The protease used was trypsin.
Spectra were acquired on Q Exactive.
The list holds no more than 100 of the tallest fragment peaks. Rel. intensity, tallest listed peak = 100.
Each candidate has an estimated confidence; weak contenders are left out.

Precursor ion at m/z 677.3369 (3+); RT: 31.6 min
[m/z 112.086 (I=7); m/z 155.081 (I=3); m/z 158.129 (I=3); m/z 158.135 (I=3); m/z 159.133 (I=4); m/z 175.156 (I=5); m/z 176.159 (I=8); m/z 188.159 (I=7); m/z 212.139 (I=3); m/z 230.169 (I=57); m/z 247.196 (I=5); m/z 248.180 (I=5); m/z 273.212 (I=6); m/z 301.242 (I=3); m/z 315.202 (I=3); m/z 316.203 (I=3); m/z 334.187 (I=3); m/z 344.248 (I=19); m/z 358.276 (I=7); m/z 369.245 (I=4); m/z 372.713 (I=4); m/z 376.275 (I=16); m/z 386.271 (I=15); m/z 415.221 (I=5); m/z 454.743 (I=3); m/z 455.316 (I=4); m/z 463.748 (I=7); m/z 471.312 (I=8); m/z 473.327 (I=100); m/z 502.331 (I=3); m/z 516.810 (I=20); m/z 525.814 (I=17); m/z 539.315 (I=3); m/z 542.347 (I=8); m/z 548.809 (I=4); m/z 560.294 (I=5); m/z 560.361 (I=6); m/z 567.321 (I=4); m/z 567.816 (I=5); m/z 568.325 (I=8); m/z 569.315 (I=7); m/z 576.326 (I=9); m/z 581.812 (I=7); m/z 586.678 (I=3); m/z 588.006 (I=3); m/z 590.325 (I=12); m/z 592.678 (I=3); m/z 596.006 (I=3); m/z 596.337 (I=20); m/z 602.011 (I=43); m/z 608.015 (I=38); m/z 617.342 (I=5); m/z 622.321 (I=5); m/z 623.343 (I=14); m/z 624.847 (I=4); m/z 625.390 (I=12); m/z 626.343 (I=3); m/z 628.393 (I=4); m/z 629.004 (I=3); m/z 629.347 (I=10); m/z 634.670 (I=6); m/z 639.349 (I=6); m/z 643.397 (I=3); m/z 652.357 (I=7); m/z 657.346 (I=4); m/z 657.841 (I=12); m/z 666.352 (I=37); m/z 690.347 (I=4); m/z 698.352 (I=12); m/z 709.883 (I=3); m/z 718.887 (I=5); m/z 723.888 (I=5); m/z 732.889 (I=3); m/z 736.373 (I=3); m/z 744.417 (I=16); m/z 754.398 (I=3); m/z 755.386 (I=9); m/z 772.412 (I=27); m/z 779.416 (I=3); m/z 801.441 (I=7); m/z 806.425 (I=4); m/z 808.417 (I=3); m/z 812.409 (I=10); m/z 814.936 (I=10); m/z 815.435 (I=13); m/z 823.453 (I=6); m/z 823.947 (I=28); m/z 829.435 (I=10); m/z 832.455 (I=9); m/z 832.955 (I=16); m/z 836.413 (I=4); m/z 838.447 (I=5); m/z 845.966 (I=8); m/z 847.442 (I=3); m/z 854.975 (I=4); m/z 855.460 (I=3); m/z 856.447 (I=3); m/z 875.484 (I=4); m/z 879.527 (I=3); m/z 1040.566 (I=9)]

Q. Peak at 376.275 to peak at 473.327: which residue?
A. The spacing of 97.052 matches proline (P), whose residue mass is 97.053.

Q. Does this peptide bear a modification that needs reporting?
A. Yes. The peptide carries the following: a TMT 6/10/11-plex tag on the N-terminus, oxidation on M2, oxidation on M10, phosphorylation on S11 and a TMT 6/10/11-plex tag on K13.

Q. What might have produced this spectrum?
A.
- [TMT6plex]-RM[Oxidation]SSEGPPRM[Oxidation]S[Phospho]PK[TMT6plex] (very high)

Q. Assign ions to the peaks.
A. [(112.086, "immonium R-NH3"), (230.169, "tag ion"), (358.276, "a1"), (376.275, "y1"), (386.271, "b1"), (455.316, "y2-H2O"), (473.327, "y2"), (542.347, "y3-H3PO4"), (548.809, "y8-H3PO4++"), (622.321, "b9++"), (690.347, "b4-NH3"), (772.412, "b5-CH4SO"), (808.417, "a5"), (829.435, "b6-CH4SO"), (836.413, "b5")]